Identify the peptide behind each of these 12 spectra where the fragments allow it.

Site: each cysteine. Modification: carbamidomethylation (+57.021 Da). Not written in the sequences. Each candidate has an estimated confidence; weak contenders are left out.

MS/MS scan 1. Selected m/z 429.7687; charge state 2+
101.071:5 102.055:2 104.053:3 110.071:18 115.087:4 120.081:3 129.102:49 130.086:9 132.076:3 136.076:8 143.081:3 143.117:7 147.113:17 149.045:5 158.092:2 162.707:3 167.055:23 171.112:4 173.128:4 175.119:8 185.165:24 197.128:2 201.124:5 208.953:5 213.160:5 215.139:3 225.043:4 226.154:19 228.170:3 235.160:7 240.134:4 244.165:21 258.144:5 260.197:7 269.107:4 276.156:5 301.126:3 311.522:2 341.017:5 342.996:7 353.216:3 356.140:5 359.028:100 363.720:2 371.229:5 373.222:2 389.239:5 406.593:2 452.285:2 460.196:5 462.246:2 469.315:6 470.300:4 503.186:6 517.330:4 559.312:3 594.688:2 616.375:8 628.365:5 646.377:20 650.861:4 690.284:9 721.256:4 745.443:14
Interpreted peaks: imm(E) 102.055, y1-H2O 129.102, y1-NH3 130.086, y1 147.113, a2 185.165, b2 213.160, y2-H2O 258.144, y2 276.156, y3-H2O 371.229, y6²⁺ 373.222, y3 389.239, b4-H2O 452.285, b4 470.300, y4 517.330, y5-H2O 628.365, y5 646.377, y6 745.443
Top hit: IVEKLEK
Confidence: 90%
Formula: C39H71N9O12 | Precursor mass error: +0.7 ppm | Explained intensity: 33%

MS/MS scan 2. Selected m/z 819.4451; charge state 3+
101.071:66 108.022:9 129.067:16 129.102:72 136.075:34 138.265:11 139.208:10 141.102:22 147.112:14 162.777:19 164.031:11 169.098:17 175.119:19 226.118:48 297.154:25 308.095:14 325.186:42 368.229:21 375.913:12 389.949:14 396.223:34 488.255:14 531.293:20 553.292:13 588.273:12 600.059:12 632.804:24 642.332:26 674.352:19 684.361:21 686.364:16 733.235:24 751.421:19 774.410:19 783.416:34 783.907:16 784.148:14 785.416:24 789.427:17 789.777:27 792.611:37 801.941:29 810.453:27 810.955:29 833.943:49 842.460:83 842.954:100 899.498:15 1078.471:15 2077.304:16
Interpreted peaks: nothing assigned
Top hit: not identified

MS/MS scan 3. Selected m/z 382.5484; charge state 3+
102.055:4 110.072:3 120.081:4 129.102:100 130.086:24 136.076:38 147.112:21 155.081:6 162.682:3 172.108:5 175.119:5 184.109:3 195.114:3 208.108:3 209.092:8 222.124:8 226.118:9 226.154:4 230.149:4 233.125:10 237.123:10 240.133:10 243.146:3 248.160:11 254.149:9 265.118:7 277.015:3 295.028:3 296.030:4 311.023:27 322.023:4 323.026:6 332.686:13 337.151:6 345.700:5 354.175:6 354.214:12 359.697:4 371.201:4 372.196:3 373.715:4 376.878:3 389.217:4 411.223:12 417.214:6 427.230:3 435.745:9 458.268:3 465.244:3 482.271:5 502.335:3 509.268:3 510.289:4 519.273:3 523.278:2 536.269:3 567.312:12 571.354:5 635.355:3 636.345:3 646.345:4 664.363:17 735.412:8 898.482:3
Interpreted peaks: nothing assigned
Top hit: unassigned

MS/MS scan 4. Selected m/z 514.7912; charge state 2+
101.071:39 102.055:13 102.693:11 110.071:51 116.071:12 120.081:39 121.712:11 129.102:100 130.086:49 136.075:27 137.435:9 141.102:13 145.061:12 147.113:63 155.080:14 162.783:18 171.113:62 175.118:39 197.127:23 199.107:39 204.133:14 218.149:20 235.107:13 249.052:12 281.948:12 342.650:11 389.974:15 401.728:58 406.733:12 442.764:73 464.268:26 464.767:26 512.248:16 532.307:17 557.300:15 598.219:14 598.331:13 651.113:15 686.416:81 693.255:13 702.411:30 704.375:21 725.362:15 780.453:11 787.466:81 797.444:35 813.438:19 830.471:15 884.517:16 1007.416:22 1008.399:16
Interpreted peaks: imm(Q) 101.071, y1-H2O 129.102, y1-NH3 130.086, y1 147.113, a2 171.113, b2 199.107, y2 218.149, y8-H2O²⁺ 406.733, y9²⁺ 464.268, y9²⁺+i 464.767, y5 532.307, y7 702.411, y8-NH3 813.438, y8 830.471
Top hit: TPQGLSNLAK
Confidence: 95%
Formula: C44H77N13O15 | Precursor mass error: +1.6 ppm | Explained intensity: 37% | Protein match: EKC/KEOPS complex subunit TP53RK (TP53RK, Q96S44) | Species: Homo sapiens

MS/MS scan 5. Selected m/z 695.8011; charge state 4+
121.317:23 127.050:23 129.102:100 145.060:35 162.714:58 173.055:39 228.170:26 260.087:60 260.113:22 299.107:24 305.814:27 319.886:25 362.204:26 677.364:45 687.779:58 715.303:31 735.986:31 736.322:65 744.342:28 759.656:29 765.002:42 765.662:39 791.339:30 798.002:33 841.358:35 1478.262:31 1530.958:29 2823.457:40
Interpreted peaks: nothing assigned
Top hit: unknown

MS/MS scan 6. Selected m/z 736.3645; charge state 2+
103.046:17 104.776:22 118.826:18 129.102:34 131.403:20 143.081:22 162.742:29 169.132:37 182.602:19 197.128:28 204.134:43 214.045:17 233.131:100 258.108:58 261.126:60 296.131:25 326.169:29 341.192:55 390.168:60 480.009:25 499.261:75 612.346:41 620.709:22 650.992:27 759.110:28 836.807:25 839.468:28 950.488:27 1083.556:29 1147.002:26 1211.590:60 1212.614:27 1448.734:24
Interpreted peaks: nothing assigned
Top hit: unidentified

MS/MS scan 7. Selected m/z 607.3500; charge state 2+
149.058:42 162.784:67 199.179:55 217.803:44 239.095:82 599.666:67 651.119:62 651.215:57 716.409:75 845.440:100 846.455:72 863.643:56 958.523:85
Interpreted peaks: y5 716.409, y6 845.440, y7 958.523
Top hit: AALLELWELR
Confidence: 85%
Formula: C57H92N14O15 | Precursor mass error: -1.0 ppm | Explained intensity: 30% | Protein match: Spectrin alpha chain, non-erythrocytic 1 (SPTAN1, Q13813) | Species: Homo sapiens

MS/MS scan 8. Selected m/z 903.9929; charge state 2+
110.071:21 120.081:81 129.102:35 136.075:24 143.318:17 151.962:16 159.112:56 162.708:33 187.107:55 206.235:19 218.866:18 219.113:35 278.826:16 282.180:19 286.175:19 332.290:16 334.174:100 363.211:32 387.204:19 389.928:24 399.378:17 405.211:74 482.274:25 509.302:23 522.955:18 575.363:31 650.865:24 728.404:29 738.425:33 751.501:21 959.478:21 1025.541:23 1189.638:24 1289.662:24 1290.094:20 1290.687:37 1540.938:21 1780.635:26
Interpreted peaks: nothing assigned
Top hit: no reliable match

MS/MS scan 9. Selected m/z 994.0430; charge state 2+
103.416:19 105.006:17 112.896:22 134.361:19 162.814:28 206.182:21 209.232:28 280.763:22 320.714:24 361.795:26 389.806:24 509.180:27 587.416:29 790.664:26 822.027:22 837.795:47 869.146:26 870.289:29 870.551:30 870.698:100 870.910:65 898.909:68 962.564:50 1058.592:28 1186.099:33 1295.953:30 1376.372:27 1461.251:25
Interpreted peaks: nothing assigned
Top hit: no peptide assigned

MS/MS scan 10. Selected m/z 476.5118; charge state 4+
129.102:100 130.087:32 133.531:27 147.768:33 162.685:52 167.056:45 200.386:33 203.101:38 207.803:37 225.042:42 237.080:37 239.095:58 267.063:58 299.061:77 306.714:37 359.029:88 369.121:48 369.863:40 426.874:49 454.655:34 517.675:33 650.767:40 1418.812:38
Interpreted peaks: nothing assigned
Top hit: no reliable match

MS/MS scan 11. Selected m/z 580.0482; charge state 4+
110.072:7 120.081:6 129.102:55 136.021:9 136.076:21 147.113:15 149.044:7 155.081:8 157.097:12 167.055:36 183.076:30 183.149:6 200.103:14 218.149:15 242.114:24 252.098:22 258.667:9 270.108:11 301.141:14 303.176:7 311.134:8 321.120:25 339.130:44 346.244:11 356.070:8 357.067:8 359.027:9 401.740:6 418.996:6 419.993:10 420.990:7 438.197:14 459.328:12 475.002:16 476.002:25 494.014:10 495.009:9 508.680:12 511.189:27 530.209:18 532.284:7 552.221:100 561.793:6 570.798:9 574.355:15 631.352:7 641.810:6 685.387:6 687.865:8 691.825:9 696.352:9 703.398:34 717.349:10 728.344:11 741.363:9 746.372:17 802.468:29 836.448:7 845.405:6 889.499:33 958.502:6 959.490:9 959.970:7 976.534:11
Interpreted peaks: nothing assigned
Top hit: unassigned

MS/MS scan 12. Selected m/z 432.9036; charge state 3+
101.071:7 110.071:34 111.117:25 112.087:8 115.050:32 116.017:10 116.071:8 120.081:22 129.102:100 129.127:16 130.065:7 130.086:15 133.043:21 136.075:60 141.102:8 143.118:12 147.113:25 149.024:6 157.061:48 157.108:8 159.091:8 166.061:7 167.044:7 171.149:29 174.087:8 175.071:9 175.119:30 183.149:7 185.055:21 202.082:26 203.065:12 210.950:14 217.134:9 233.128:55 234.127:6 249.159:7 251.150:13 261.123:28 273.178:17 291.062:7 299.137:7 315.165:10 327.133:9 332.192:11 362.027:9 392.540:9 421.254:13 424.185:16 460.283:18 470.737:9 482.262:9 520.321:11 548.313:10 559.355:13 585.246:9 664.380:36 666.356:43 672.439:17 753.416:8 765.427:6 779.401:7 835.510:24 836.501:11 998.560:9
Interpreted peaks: imm(Q) 101.071, y1-H2O 129.102, y1-NH3 130.086, imm(Y) 136.075, y1 147.113, a2 174.087, b2-NH3 185.055, b2 202.082, b3 299.137, y3-NH3 315.165, y3 332.192, internal PYY 424.185, y4 460.283, y9²⁺ 548.313, y5 559.355, y6 672.439, y7 835.510, y8 998.560
Top hit: SNPYYIVKQGK
Confidence: 99%
Formula: C60H93N15O17 | Precursor mass error: +1.2 ppm | Explained intensity: 36% | Protein match: Structural maintenance of chromosomes protein 3 (SMC3, Q9UQE7) | Species: Homo sapiens

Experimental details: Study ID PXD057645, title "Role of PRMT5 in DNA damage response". Sample: Homo sapiens. Recorded for this sample: treatment: untreated. Enzymatic digestion was performed using trypsin. Spectra were acquired by HCD fragmentation; the instrument was Orbitrap Exploris 240.